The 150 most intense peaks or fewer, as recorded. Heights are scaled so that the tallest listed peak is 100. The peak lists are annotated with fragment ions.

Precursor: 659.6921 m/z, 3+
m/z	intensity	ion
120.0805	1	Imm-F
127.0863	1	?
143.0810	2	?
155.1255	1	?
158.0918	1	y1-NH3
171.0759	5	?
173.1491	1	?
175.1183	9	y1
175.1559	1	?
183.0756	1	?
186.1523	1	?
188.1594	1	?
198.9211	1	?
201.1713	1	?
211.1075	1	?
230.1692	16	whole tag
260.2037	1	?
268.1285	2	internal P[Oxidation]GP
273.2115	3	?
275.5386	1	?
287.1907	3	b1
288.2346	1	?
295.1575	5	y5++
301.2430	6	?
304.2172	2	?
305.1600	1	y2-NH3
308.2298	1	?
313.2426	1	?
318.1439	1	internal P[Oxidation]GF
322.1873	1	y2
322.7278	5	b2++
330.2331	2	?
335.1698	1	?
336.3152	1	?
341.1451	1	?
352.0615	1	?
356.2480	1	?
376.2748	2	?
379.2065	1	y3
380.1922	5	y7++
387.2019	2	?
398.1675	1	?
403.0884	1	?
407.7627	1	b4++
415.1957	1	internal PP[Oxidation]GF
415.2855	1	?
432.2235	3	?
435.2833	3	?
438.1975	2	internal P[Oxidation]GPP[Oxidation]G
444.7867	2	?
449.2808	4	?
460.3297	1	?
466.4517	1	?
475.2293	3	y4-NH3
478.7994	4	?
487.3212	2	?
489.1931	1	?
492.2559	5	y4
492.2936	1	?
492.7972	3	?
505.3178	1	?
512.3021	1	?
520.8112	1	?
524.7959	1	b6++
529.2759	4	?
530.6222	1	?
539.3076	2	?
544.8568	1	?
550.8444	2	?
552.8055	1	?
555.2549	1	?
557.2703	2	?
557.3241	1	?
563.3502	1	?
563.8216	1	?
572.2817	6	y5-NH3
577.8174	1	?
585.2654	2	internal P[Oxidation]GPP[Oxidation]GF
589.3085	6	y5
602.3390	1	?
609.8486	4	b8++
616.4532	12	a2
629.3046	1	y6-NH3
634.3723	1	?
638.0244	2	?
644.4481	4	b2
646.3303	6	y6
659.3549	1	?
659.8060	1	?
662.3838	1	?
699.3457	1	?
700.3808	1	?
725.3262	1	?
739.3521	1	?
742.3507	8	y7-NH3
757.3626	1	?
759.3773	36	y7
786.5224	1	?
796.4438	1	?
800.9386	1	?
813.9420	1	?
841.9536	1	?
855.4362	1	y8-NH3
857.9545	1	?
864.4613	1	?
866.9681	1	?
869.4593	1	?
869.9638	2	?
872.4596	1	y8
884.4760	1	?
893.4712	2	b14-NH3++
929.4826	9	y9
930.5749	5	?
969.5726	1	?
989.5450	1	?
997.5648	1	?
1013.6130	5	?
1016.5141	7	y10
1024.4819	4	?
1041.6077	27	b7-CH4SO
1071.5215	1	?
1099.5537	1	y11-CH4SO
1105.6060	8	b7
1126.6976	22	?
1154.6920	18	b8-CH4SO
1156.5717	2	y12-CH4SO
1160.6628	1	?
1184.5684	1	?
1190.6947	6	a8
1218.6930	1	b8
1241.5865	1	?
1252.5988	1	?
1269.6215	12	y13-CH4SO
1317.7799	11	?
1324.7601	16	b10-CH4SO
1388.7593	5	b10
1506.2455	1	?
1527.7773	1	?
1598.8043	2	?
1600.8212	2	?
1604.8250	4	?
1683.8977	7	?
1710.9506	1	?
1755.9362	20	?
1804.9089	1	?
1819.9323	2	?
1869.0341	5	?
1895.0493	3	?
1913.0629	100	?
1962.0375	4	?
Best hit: [TMT6plex]-GK[TMT6plex]P[Oxidation]GM[Oxidation]SGIP[Oxidation]GPP[Oxidation]GFR 0.75; or anything else 0.25

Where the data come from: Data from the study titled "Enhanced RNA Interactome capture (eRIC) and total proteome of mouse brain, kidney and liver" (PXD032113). Sample: Mus musculus. Conditions of this sample: strain: C57BL/6J; genotype: wild type. The sample was digested using trypsin. What were the spectra measured on? Orbitrap Fusion Lumos.